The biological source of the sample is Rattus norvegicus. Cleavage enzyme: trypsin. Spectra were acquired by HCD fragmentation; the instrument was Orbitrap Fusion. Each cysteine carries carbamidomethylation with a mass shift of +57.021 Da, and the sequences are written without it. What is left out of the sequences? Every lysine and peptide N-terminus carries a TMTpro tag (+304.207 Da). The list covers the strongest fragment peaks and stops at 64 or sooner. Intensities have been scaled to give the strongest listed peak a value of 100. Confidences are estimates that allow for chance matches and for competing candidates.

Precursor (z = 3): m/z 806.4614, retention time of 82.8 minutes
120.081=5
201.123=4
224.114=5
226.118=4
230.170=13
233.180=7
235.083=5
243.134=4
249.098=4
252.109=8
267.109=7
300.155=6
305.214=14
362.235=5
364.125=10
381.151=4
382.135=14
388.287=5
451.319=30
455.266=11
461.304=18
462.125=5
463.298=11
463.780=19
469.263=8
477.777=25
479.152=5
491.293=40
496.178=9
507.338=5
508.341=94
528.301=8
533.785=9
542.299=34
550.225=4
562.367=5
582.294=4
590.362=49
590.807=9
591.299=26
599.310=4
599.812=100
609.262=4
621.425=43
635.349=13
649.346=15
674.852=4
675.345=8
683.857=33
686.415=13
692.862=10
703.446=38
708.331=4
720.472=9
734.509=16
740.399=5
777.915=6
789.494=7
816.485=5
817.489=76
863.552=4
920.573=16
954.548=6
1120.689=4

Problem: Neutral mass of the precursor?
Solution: 2416.362 Da [(m/z − 1.00728) × 3].

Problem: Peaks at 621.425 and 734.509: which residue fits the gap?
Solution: Here the gap is 113.084, a match for leucine or isoleucine (L/I) with its residue mass of 113.084.

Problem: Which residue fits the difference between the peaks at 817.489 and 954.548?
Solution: The step is 137.059; histidine (H) has residue mass 137.059 and matches it.

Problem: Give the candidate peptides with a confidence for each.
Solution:
- WVLNHEDVSLGELLGK, 0.99

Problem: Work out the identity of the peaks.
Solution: b7(2+) 599.812, y2 508.341, b4 817.489, b2 590.362, y3 621.425, b1 491.293, b3 703.446, b6(2+) 542.299, b9-H2O(2+) 683.857, y1 451.319, b7-NH3(2+) 591.299, b5(2+) 477.777, y6 920.573, y4 734.509, b8(2+) 649.346, cleaved tag 305.214, internal-HED 382.135, a1 463.298, b9(2+) 692.862, internal-HED-H2O 364.125, internal-NHED 496.178, b7-H2O(2+) 590.807, b6-NH3(2+) 533.785, internal-NH 252.109, b5-NH3(2+) 469.263, internal-HE 267.109, a4 789.494, b11(2+) 777.915, b5 954.548, internal-LGE 300.155, b10-H2O(2+) 740.399, a2 562.367, internal-NH-CO 224.114, y8 1120.689, internal-NHE 381.151, y5 863.552, internal-HE-H2O 249.098, internal-EL 243.134, internal-SL 201.123

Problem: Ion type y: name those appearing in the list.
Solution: y1, y2, y3, y4, y5, y6 and y8.

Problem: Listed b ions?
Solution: b1, b2, b3, b4, b5, b6, b7, b8, b9 and b11.

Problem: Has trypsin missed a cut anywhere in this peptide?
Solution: None were missed.